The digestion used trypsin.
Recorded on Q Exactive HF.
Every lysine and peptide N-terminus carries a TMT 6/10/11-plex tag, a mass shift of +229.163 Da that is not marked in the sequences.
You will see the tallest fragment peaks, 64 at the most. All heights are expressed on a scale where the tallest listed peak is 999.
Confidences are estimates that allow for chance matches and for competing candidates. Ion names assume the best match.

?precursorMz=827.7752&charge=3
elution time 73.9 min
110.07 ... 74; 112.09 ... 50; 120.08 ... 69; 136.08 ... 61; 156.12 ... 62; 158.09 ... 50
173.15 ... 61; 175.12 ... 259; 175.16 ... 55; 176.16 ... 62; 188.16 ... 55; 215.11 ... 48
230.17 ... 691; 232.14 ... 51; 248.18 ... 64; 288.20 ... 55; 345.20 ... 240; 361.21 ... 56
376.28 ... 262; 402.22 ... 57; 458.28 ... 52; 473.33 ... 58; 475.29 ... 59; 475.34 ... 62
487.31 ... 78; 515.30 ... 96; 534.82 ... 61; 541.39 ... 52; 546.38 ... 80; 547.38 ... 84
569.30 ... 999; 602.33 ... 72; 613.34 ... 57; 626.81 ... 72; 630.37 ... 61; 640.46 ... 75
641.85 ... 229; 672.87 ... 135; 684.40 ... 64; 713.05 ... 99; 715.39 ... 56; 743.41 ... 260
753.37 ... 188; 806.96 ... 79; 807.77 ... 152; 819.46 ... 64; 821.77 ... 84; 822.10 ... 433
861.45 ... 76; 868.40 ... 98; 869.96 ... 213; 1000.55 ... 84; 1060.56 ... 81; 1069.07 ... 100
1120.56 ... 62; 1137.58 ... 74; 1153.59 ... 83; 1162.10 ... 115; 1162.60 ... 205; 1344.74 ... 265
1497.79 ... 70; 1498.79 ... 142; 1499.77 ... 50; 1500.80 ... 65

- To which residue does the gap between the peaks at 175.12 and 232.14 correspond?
  They sit 57.02 apart, and that matches glycine (G) (residue mass 57.02).

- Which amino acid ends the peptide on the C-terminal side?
  That is arginine (R).

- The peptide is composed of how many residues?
  Its length is 18 residues.

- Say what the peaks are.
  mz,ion
112.09,imm(R-NH3)
120.08,imm(F)
158.09,y1-NH3
175.12,y1
215.11,y2-NH3
230.17,cleaved tag
232.14,y2
345.20,b1
402.22,b2
487.31,a3
515.30,b3
569.30,y10²⁺
602.33,internal DKE
626.81,y11²⁺
672.87,b8²⁺
713.05,y17³⁺
743.41,b5
753.37,y7
821.77,precursor-H2O³⁺
822.10,precursor-NH3³⁺
861.45,y13-NH3²⁺
868.40,y8
869.96,y13²⁺
1060.56,y17-NH3²⁺
1069.07,y17²⁺
1120.56,y10-NH3
1137.58,y10
1344.74,b8

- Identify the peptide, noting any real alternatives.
  DGIIDKEDLRDTFAAMGR, 99%